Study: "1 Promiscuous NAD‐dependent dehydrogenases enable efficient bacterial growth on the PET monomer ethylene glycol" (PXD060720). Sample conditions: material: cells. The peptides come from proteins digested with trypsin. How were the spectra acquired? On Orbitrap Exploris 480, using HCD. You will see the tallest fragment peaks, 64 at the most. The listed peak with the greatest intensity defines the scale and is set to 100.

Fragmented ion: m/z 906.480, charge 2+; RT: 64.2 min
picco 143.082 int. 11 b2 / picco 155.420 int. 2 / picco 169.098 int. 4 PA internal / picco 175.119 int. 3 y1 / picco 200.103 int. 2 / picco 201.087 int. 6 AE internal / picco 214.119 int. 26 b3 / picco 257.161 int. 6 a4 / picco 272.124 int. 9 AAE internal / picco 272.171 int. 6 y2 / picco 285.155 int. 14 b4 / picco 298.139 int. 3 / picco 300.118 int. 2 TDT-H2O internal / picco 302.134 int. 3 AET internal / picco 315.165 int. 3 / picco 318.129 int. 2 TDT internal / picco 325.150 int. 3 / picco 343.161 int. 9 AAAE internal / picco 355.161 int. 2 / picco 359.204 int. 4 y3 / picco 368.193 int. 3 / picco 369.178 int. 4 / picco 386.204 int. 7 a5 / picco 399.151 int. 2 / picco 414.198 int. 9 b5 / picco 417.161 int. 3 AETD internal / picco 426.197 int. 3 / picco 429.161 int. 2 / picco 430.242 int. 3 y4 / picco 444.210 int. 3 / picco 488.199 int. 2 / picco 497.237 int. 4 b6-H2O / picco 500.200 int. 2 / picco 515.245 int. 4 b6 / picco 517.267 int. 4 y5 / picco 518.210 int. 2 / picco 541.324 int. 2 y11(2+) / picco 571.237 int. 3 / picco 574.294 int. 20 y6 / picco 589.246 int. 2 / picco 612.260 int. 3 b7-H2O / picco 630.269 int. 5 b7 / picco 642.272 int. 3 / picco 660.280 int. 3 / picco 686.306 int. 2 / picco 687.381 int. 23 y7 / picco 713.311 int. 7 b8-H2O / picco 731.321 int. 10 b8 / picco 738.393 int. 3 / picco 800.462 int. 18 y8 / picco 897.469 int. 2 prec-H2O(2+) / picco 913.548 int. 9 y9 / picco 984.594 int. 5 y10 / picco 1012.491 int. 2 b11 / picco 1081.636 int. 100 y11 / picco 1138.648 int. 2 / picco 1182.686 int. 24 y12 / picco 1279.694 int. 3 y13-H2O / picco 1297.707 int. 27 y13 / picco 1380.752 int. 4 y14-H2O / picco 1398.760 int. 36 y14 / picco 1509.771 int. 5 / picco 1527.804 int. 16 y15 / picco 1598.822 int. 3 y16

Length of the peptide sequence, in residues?
19 residues.

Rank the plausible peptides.
AAAAETDTPALILGSASPR
Match confidence: firm, 99%

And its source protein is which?
dTTP/UTP pyrophosphatase (Pden_1791, A1B2Z4), residues 16 to 34.

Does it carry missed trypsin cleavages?
No.

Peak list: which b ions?
b2, b3, b4, b5, b6, b7, b8 and b11.